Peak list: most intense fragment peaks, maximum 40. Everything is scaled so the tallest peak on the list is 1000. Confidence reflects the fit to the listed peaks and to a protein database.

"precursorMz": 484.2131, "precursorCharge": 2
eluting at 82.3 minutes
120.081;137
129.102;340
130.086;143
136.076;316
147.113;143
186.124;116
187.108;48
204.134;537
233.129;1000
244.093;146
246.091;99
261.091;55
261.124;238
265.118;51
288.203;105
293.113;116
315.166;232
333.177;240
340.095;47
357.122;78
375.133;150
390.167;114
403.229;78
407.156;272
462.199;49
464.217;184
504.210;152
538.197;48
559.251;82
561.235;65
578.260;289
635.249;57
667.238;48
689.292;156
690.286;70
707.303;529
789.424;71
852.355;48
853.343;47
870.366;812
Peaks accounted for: 204.134 = y2+ | 707.303 = y6-NH3+ | 129.102 = y1-H2O+ | 136.076 = Imm-Y | 407.156 = b3+ | 244.093 = b2+ | 130.086 = y1-NH3+ | 147.113 = y1+ | 186.124 = y2-H2O+ | 667.238 = b5+ | 187.108 = y2-NH3+
Peptide: DQYEMPGK
Posterior probability: 95%
Next best: n/a
Formula: C41H62N10O15S
Precursor mass error: -0.0 ppm
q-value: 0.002
Species: Homo sapiens
Residues the ladder does not order: D1-Q2, E4-M5

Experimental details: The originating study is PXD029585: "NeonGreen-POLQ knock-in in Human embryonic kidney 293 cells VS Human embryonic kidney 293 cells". The sample derives from Homo sapiens. Sample details: strain: HEK-293T; material: nuclear extract; extract: mNeonGreen-Trap immunoprecipitation. The digest was prepared with trypsin. Mass spectrometer: Orbitrap Exploris 480. Fragmentation method: HCD.